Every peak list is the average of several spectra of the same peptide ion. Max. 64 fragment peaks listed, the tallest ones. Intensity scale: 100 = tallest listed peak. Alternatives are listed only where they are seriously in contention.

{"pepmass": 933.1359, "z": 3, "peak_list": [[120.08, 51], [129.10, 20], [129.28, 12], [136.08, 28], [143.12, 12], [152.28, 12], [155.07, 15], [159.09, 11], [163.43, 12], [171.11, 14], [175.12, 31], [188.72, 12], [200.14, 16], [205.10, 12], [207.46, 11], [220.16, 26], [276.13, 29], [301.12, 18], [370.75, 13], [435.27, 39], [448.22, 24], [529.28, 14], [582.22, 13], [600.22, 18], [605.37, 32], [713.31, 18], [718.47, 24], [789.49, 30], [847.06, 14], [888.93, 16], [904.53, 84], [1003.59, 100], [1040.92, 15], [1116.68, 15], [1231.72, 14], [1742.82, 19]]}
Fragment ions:
mz,ion
1003.59,y9
904.53,y8
120.08,immonium F
435.27,y3
605.37,y5
175.12,y1
789.49,y7
276.13,FQ internal
136.08,immonium Y
718.47,y6
448.22,b4
1116.68,y10
171.11,AV internal
529.28,b5-18
1231.72,y11
143.12,AV-28 internal
Plausible peptides:
1) TAFQVLEEYPDSGEN[+0.9840]IVDALAVFLR (prob. 90%)
Elemental formula: C127H193N29O42
Share of listed intensity explained: 64%
Order not fixed by the main ion series: T1-Q4, V5-E14, A21-V22, F23-L24

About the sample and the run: The sample was sourced from Escherichia coli. Fragmentation method: HCD.